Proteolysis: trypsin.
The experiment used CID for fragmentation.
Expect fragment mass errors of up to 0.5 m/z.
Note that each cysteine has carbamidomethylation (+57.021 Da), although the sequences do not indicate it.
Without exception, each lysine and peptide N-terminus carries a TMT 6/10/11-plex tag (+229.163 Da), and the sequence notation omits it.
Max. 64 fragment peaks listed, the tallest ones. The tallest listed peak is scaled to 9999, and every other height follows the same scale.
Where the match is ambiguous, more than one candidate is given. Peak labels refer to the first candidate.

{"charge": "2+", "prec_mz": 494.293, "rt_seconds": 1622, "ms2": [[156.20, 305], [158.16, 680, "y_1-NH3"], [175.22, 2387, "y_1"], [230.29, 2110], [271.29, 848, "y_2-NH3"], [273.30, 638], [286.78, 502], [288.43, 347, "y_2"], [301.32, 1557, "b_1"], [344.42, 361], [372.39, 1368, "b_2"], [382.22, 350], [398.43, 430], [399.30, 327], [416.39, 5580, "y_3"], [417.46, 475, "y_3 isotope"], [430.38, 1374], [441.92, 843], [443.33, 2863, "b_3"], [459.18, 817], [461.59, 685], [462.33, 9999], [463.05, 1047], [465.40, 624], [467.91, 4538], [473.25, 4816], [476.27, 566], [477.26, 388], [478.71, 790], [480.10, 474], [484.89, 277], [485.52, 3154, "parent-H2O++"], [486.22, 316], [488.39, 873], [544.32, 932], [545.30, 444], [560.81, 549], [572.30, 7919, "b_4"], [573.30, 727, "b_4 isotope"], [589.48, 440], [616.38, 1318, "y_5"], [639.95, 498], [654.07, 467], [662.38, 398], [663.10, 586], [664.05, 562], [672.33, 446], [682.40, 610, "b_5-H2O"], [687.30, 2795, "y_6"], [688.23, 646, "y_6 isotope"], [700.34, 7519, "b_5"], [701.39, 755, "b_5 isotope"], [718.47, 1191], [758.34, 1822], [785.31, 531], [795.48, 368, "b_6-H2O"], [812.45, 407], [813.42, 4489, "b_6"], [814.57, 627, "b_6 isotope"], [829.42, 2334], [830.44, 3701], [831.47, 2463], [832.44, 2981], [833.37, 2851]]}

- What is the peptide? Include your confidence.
  AAAEQLR [99%]

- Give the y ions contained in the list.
  y1, y2, y3, y5 and y6.